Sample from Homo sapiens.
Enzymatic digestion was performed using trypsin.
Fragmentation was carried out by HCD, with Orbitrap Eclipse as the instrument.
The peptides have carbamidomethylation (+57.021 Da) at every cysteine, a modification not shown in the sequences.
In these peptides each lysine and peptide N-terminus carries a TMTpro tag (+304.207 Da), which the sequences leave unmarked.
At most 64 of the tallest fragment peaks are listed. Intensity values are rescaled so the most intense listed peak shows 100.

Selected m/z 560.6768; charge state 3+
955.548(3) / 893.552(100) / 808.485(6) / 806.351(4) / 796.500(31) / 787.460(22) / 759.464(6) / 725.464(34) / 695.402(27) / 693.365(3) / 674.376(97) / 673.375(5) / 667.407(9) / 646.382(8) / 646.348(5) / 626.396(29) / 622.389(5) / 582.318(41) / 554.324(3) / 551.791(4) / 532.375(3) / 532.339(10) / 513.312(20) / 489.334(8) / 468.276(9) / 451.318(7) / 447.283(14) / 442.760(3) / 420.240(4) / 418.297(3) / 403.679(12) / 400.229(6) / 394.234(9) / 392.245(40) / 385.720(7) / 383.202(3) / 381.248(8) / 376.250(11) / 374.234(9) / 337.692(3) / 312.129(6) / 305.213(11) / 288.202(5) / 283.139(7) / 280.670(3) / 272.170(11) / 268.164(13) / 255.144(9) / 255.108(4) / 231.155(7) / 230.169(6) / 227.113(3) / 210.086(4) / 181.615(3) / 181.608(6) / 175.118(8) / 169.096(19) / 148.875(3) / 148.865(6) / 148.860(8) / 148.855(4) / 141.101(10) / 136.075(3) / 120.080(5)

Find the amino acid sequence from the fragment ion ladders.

The precursor, m/z 560.6768 with charge state 3+, has neutral mass 1679.009 Da.

y series, read from the C-terminus, beginning at water plus a proton (19.018):
y1 175.118: +156.100 = R
y2 272.170: +97.052 = P
y3 400.229: +128.059 = Q
y4 513.312: +113.083 = L/I
y5 626.396: +113.084 = L/I
y6 725.464: +99.068 = V
y7 796.500: +71.036 = A
y8 893.552: +97.052 = P
MH+ - last y ion: 786.46 = a gap (residues unknown)

b ladder from the N-terminus, baseline proton = 1.007:
b1 392.245: +391.238 = S with the terminal +304.21
b(n) 674.376: +282.131 = a gap (residues unknown)
b(n) 787.460: +113.084 = L/I
b(n) 955.548: +168.088 = a gap that may be A + P (this step gives no order)

These singly charged ions give only part of the sequence: S<gap 282.131>LPAVLLQPR. L stands for leucine or isoleucine, which have the same mass.

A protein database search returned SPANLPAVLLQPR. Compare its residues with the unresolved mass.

The gap of 282.131 is PAN, calculated 282.133.
Its calculated mass is 1679.005 Da, and the precursor gives 1679.009.

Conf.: confident, 99%
Explained peaks:
141.101 → int. PA-CO
169.096 → int. PA
175.118 → y1
255.144 → y2-NH3
268.164 → int. PAV
272.170 → y2
283.139 → int. PAN
305.213 → intact tag
381.248 → int. LPAV
383.202 → y3-NH3
392.245 → b1
400.229 → y3
447.283 → y8++
513.312 → y4
532.339 → a3
622.389 → int. PAVLLQ
626.396 → y5
646.382 → a4
674.376 → b4
725.464 → y6
759.464 → a5
787.460 → b5
796.500 → y7
893.552 → y8
955.548 → b7